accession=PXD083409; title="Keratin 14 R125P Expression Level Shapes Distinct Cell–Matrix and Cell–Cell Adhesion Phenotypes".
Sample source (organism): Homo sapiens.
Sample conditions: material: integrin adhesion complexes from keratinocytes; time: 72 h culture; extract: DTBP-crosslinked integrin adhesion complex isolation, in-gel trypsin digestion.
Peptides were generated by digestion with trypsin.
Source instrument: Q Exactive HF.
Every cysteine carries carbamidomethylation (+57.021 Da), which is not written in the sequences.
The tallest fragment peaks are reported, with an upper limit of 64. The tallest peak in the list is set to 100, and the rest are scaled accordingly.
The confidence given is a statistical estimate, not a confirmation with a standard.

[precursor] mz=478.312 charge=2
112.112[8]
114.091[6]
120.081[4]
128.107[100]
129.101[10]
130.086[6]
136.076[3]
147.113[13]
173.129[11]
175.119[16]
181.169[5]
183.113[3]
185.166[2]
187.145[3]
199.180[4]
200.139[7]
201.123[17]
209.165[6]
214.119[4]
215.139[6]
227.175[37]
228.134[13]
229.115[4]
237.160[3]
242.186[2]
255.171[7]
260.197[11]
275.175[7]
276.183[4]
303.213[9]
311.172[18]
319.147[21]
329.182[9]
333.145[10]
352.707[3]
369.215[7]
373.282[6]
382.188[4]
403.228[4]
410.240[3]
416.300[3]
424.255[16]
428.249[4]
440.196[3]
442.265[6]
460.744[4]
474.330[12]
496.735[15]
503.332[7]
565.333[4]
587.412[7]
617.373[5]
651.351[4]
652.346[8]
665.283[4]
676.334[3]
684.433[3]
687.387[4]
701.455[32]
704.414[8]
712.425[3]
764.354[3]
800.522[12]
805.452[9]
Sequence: [Acetyl]-LVNITIIK
Assignment confidence: good
Modified residues: acetylation on the N-terminus
Matched intensity: 58%
Precursor neutral mass: 954.609 Da
Assignments:
- 128.107: a1
- 129.101: y1-H2O
- 130.086: y1-NH3
- 147.113: y1
- 187.145: int(IT-CO)
- 200.139: int(NI-CO)
- 214.119: int(VN)
- 215.139: int(IT)
- 227.175: a2
- 228.134: int(NI)
- 237.160: b2-H2O
- 242.186: y2-H2O
- 255.171: b2
- 260.197: y2
- 311.172: int(NIT-H2O)
- 329.182: int(NIT)
- 369.215: b3
- 373.282: y3
- 428.249: int(VNIT)
- 442.265: int(NITI)
- 474.330: y4
- 565.333: b5-H2O
- 587.412: y5
- 684.433: y6-NH3
- 701.455: y6
- 800.522: y7